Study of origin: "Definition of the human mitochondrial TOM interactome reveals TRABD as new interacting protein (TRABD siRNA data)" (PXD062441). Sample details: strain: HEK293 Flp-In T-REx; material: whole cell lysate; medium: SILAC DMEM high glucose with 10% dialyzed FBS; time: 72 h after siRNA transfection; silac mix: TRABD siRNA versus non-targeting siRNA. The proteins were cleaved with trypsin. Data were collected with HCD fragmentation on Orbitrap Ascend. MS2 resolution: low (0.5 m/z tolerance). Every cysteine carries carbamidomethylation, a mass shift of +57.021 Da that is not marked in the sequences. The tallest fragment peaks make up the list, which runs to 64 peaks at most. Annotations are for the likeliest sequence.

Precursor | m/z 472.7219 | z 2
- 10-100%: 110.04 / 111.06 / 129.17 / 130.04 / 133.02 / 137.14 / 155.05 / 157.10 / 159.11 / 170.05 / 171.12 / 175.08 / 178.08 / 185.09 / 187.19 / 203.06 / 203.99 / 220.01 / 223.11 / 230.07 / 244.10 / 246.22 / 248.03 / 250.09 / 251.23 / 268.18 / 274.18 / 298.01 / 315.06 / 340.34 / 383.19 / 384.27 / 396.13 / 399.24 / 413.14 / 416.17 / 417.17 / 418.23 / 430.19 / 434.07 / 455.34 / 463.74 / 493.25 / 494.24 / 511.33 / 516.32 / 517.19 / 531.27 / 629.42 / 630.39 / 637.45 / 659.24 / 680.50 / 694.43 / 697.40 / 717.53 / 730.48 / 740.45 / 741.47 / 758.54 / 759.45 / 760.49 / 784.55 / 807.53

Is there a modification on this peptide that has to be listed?
Yes. What should be reported: a heavy SILAC label on K7.

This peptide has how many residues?
7 residues long.

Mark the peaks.
  155.05 y1 +K(+8)
  268.18 y2 +L
  383.19 y3 +D
  511.33 y4 +Q
  697.40 y5 +W
  784.55 y6 +S
  248.03 b2 +CS
  434.07 b3 +W
  137.14 y1-H2O
  251.23 y2-NH3
  493.25 y4-H2O
  230.07 b2-H2O
  416.17 b3-H2O
  659.24 b5-H2O
  133.02 a1
  220.01 a2
  463.74 parent-H2O++
  159.11 Imm-W
  384.27 y3 isotope

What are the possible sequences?
CSWQDLK(+8) [0.99]

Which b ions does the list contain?
b2 and b3.

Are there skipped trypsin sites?
Zero.